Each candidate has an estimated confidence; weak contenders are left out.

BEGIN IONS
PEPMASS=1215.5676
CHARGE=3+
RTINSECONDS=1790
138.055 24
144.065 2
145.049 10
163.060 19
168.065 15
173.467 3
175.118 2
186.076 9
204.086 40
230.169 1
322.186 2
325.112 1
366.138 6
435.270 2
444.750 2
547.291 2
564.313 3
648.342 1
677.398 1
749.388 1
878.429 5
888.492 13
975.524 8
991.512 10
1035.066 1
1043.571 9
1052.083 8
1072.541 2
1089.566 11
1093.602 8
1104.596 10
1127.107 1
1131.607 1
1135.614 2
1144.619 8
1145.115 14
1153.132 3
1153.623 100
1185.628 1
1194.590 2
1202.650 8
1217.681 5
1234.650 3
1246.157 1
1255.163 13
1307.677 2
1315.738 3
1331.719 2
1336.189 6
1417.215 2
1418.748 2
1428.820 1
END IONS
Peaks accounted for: [(175.12, "y1"), (322.19, "y2"), (435.27, "y3"), (564.31, "y4"), (677.40, "y5"), (888.49, "y7"), (444.75, "y7^2+"), (975.52, "y8"), (1089.57, "y9"), (1202.65, "y10"), (1315.74, "y11"), (1428.82, "y12"), (547.29, "y4-NH3"), (1072.54, "y9-NH3"), (1185.63, "y10-NH3"), (138.06, "oxonium HexNAc fragment"), (144.07, "oxonium HexNAc fragment"), (168.07, "oxonium HexNAc-2H2O"), (186.08, "oxonium HexNAc-H2O"), (204.09, "oxonium HexNAc"), (366.14, "oxonium HexHexNAc"), (1052.08, "Y0^2+"), (1153.62, "Y1^2+"), (1255.16, "Y2^2+"), (1336.19, "Y3^2+"), (1417.22, "Y4^2+"), (230.17, "cleaved tag")]
Peptide candidates:
  (+229.16)-N(+1540.53)TTELILNSPNIEIFR selected as M+1 | fairly high
Modifications: a TMT 6/10/11-plex tag on the N-terminus and an N-glycan of composition HexNAc2Hex7 on N1; Elemental formula: C149[13C]4H252N25[15N]O74; Calculated mass: 3642.6860 Da; Matched intensity: 70%; Bonds covered: 11 of 15; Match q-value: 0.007; Source protein: Tyrosinase copper-binding domain-containing protein (CTHT_0018720, G0S2W4); Organism: Chaetomium thermophilum; Observed mass: 3643.681 Da (M+1 peak)

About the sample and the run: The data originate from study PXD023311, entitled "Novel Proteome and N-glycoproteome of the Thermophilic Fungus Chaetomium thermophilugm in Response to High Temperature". The sample comes from Thermochaetoides thermophila. Conditions of this sample: strain: CGMCC 3.17990; material: mycelium; medium: CCM medium; time: 3 days growth; temperature: 30, 50 and 55 °C mixed in one TMT set; fraction: 9. Proteolysis: trypsin. Mass spectrometer: Q Exactive Plus. Fragmentation method: HCD.